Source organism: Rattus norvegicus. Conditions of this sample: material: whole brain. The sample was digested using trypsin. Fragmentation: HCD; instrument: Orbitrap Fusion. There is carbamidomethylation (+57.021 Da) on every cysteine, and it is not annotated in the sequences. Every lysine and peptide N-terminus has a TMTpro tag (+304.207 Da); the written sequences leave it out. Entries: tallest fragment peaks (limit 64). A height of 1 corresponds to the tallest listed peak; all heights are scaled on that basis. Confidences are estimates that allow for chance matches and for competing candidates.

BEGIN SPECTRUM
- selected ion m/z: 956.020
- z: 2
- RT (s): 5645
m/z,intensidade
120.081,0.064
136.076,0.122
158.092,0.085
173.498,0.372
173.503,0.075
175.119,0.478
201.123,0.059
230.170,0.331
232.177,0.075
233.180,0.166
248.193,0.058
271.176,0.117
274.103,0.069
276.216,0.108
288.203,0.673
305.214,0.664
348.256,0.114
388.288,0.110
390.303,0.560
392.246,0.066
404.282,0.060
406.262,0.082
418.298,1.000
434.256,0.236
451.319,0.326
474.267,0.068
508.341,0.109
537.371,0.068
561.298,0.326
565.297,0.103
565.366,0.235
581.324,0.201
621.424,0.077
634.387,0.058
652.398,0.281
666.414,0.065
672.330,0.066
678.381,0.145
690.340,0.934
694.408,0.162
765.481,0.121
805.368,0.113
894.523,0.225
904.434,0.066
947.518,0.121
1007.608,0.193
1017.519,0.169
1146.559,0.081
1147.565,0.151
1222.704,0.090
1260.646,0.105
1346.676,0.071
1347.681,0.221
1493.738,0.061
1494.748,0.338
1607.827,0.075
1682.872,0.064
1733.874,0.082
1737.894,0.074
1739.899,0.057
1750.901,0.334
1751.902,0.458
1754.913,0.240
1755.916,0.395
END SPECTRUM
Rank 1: LFSIELVDESGEIR 0.99
Modifications: only the fixed ones
Molecular formula: C79[13C]7H140N18[15N]2O28
Monoisotopic mass: 1910.0321 Da
Bonds covered: 12 of 13
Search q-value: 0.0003
Residues whose order the peaks leave open: G11-E12
Fragment annotation: imm. F = 120.08, y1-NH3 = 158.09, y1 = 175.12, SI internal = 201.12, y2-NH3 = 271.18, ESG internal = 274.10, y2 = 288.20, cleaved tag = 305.21, a1 = 390.30, b1 = 418.30, y4 = 474.27, a2 = 537.37, y5 = 561.30, b2 = 565.37, b3-H2O = 634.39, b3 = 652.40, y6-H2O = 672.33, y6 = 690.34, b4 = 765.48, y7 = 805.37, b5 = 894.52, y8 = 904.43, b6 = 1007.61, y9 = 1017.52, y10 = 1146.56, y12 = 1346.68, y13 = 1493.74